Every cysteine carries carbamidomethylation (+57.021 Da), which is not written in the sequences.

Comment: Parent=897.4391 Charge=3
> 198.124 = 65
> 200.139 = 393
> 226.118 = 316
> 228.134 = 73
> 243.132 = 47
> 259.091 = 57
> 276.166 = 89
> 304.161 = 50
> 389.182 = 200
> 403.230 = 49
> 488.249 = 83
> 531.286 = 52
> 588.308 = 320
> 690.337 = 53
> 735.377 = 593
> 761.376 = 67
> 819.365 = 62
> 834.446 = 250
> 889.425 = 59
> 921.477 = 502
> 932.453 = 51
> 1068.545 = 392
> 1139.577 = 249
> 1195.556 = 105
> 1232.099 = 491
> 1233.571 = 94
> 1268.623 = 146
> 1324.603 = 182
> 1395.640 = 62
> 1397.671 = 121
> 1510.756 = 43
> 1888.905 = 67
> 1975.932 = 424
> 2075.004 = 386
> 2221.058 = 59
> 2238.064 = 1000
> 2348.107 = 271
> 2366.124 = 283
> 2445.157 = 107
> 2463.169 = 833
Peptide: NLPQYVSNELLEEAFSVFGQVER with a sodium ion in place of a proton (+21.982 Da) (unlocalised) [0.90]
Source protein: Non-POU domain-containing octamer-binding protein (Nono, Q5FVM4) | Protein positions: 159-181 | Protein's organism: Rattus norvegicus | Measured neutral mass: 2689.295 Da
What each peak is:
2238.064: y19
2463.169: y21
735.377: y6
921.477: y8
1232.099: y21++
1975.932: y17
200.139: a2
1068.545: y9
2075.004: y18
588.308: y5
226.118: internal-PQ
2366.124: y20
2348.107: y20-H2O
834.446: y7
1139.577: y10
389.182: internal-PQY
1268.623: y11
1397.671: y12
2445.157: y21-H2O
488.249: internal-PQYV
228.134: b2
1888.905: y16
198.124: internal-PQ-CO
2221.058: y19-NH3
259.091: internal-EE
690.337: y12-H2O++
531.286: y4
304.161: y2
403.230: y3
243.132: internal-LE
1510.756: y13

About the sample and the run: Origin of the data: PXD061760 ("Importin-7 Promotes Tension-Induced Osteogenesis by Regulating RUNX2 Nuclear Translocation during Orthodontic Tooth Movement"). This one is from Rattus norvegicus. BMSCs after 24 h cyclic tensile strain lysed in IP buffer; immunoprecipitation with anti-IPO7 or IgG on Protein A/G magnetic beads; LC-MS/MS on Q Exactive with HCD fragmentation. Experimental condition: material: bone marrow mesenchymal stem cells (lysate); pull-down: anti-IPO7 antibody; extract: immunoprecipitate. Cleaved with trypsin. Spectra from Q Exactive. Processing: isotope clusters collapsed and converted to charge 1; other peaks left as measured.